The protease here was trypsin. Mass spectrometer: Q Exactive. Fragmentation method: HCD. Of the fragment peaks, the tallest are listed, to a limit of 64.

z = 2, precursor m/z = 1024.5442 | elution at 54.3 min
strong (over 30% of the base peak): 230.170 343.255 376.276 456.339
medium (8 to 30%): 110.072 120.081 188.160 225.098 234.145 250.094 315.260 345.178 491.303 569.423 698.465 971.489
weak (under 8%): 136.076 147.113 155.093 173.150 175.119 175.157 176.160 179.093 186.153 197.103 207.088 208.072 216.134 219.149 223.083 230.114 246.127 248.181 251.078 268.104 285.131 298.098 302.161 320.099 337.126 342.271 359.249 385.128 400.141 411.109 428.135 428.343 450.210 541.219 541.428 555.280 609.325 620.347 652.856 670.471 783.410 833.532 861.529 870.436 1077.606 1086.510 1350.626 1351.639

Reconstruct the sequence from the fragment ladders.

The precursor ion (m/z 1024.5442, charge 2+) has a neutral mass of 2047.074 Da.

y ladder from the C-terminus, baseline water + proton = 19.018:
y1 376.276: +357.258 = K(+229.16)
y2 491.303: +115.027 = D
y3 620.347: +129.044 = E
y4 783.410: +163.063 = Y
y5 870.436: +87.026 = S
y6 971.489: +101.053 = T
y7 1086.510: +115.021 = D
y9 1350.626: +264.116 = a gap, perhaps T + Y
MH+ exceeds the last y ion by 697.46, corresponding to a stretch that the mass alone does not identify

Reading from the N-terminal end, the b series starts at a proton (1.007):
b1 343.255: +342.248 = L/I with the terminal +229.16
b2 456.339: +113.084 = L/I
b3 569.423: +113.084 = L/I
b4 698.465: +129.042 = E
b5 861.529: +163.064 = Y
b7 1077.606: +216.077 = a gap, perhaps D + T, or E + S

Given the precursor mass, the b ion at 861.529 and the y ion at 1086.510 break bonds that are 101.05 apart: T

The spectrum is assigned to [+229.1629]-LLLEYTDTSYEDK[+229.1629], calculated mass 2047.077 Da. Caveat: nothing in these steps tells L from I.

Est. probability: 0.99
Fragment ions: 230.170 = tag ion, 343.255 = b1, 456.339 = b2, 376.276 = y1, 698.465 = b4, 315.260 = a1, 569.423 = b3, 971.489 = y6, 491.303 = y2, 428.343 = a2, 861.529 = b5, 620.347 = y3, 670.471 = a4, 1077.606 = b7, 136.076 = Imm-Y, 783.410 = y4, 833.532 = a5, 870.436 = y5, 541.428 = a3, 1351.639 = y9 isotope, 1086.510 = y7, 359.249 = y1-NH3, 1350.626 = y9